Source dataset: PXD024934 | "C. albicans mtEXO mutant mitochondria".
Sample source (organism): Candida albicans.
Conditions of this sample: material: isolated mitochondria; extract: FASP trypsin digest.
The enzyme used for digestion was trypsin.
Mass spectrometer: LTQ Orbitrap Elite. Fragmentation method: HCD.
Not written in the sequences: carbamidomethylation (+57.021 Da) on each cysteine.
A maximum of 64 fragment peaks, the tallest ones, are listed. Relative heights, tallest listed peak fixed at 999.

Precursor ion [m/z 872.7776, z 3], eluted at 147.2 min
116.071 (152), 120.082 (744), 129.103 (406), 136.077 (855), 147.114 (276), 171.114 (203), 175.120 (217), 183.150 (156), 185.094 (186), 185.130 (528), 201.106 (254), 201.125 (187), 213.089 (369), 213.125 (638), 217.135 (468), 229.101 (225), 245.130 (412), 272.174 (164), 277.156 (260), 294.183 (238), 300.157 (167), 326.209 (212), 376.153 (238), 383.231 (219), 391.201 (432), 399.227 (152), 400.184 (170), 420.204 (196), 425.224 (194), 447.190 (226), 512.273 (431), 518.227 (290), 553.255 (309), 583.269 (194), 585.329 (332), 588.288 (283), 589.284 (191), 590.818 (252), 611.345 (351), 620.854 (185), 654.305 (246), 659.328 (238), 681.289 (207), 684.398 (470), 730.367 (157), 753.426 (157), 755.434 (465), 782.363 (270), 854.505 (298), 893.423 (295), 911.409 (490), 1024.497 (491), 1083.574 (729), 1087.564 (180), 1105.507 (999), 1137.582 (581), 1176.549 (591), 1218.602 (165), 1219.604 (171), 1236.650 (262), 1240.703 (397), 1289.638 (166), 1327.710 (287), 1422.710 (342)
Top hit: KDIEVVAVNDPFIAPDYAAYMFK
Reliability: 0.99
Molecular formula: C123H182N26O35S
Precursor error: +4.9 ppm
Intensity explained: 60%
Backbone bonds with an ion: 16 of 22
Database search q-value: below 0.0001
Organism: Candida albicans
Precursor neutral mass: 2615.311 Da
Residues the ladder does not order: K1-V5, N9-D10, P15-D16
Peak annotations:
y9 1105.507
imm(Y) 136.077
imm(F) 120.082
b10 1083.574
y10 1176.549
IA internal 185.130
b6 684.398
PF-CO internal 217.135
b7 755.434
PF internal 245.130
y1-H2O 129.103
DP internal 213.089
b5 585.329
y9²⁺ 553.255
b8 854.505
y7 893.423
PDYAA internal 518.227
b12 1327.710
y4 588.288
y1 147.114
y2-NH3 277.156
b11²⁺ 590.818
y2 294.183
PDY internal 376.153
y5 659.328
APDY internal 447.190
PDYAAY internal 681.289
VA internal 171.114
y3 425.224
DP-CO internal 185.094
AVND internal 400.184
y11 1289.638
y6 730.367
EVVA internal 399.227